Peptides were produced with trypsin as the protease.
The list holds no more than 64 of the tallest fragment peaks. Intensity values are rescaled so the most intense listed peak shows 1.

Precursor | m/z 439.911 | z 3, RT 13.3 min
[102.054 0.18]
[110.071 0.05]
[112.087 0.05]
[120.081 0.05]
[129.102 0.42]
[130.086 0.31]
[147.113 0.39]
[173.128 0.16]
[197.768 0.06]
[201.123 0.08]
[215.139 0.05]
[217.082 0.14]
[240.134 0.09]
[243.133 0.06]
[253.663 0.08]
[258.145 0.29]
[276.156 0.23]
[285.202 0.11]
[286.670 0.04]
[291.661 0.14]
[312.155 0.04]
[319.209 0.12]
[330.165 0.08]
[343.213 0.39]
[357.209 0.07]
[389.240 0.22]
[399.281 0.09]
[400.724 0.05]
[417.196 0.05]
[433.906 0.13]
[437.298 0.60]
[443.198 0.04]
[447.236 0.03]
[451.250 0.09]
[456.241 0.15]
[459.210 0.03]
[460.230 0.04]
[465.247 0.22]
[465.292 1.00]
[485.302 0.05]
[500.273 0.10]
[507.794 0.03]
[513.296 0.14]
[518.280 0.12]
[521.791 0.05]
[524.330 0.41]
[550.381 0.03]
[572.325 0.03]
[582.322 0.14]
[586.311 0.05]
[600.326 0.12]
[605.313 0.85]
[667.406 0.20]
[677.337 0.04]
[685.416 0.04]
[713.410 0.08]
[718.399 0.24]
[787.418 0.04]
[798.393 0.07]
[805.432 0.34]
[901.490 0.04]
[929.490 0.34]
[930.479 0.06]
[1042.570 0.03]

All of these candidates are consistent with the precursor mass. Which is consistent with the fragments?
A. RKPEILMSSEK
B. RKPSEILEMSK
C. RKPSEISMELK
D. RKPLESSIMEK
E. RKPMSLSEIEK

Result: E, RKPMSLSEIEK.

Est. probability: 99%
Ion assignments:
m/z 102.054: immonium E
m/z 112.087: immonium R-NH3
m/z 129.102: y1-H2O
m/z 130.086: y1-NH3
m/z 147.113: y1
m/z 173.128: internal-SL-CO
m/z 201.123: internal-SL
m/z 215.139: internal-EI-CO
m/z 217.082: internal-SE
m/z 243.133: internal-EI
m/z 258.145: y2-H2O
m/z 276.156: y2
m/z 285.202: b2
m/z 291.661: b5-H2O++
m/z 312.155: internal-LSE-H2O
m/z 330.165: internal-LSE
m/z 357.209: b6++
m/z 389.240: y3
m/z 400.724: b7++
m/z 417.196: internal-SLSE
m/z 433.906: p-H2O+++
m/z 456.241: b8-H2O++
m/z 459.210: internal-SEIE
m/z 460.230: y8-NH3++
m/z 465.247: b8++
m/z 485.302: a4
m/z 500.273: y4-H2O
m/z 513.296: b4
m/z 518.280: y4
m/z 521.791: b9++
m/z 582.322: b5-H2O
m/z 586.311: b10++
m/z 600.326: b5
m/z 605.313: y5
m/z 685.416: a6
m/z 713.410: b6
m/z 718.399: y6
m/z 787.418: y7-H2O
m/z 805.432: y7
m/z 901.490: a8
m/z 929.490: b8
m/z 1042.570: b9